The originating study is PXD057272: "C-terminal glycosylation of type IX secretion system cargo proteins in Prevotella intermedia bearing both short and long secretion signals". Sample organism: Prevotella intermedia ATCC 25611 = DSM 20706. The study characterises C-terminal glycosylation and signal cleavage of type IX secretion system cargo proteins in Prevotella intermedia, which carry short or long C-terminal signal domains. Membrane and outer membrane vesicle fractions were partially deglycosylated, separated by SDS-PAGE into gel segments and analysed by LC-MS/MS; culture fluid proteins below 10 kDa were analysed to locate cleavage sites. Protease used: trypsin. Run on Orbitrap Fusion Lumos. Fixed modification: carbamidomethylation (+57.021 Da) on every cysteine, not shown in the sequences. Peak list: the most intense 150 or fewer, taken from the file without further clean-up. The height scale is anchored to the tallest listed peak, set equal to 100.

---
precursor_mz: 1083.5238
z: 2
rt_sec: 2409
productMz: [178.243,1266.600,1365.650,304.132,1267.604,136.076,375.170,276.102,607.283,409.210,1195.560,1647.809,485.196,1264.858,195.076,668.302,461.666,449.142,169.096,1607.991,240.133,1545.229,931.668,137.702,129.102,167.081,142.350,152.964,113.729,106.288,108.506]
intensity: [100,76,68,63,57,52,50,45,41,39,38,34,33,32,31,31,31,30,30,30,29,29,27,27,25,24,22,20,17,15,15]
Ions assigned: y3 at 409.210 | y10 at 1195.560 | y11 at 1266.600 | y12 at 1365.650 | b3 at 304.132 | b4 at 375.170 | b3-CH4SO at 240.133 | a2 at 129.102 | internal-GM[+15.9949]A at 276.102 | y11 isotope at 1267.604
Best hit: VGM[+15.9949]AQNALVAETSQNNIFDK 0.90
Mods: oxidation on M3
Molecular formula: C91H148N26O33S
Calculated mass: 2165.0423 Da
Mass error: -4.3 ppm
Explained intensity: 42%
Cleavages seen: 6 of 19
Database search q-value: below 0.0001
Protein: Phenylalanine--tRNA ligase beta subunit (pheT, A0A2A6EHW7)
Residues: 653-672
Organism: Prevotella intermedia
Order not fixed by the main ion series: V1-M3, Q5-L8, E11-I17, F18-K20